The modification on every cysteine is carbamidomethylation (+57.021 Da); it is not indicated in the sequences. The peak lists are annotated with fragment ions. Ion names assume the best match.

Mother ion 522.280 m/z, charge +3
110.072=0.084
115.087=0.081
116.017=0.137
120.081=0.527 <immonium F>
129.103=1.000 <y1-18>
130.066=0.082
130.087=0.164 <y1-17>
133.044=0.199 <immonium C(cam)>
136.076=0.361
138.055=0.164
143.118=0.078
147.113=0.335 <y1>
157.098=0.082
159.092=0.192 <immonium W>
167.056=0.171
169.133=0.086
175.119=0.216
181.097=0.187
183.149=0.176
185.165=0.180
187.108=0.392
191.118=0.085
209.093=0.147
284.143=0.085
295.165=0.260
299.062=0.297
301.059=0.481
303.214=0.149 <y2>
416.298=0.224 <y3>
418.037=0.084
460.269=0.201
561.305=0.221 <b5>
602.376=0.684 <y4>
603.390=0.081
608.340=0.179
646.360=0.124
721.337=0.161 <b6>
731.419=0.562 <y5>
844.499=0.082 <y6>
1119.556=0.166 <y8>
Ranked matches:
- KVAFDCLEWIRK (confidence 99%)
PTMs: only the fixed ones; Chemical formula: C72H113N19O18S; Calculated mass: 1563.8232 Da; Explained intensity: 51%; Bond coverage: 8 of 11; From protein: RecQ-like DNA helicase BLM (BLM, P54132); Position in protein: 873-884; Protein's organism: Homo sapiens; Residues the ladder does not order: K1-F4

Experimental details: Organism(s): Homo sapiens. Recorded for this sample: strain: HEK293T; material: cells; method: Q Exactive, data-dependent MS/MS. Protein cleavage by trypsin. The data were collected using HCD fragmentation.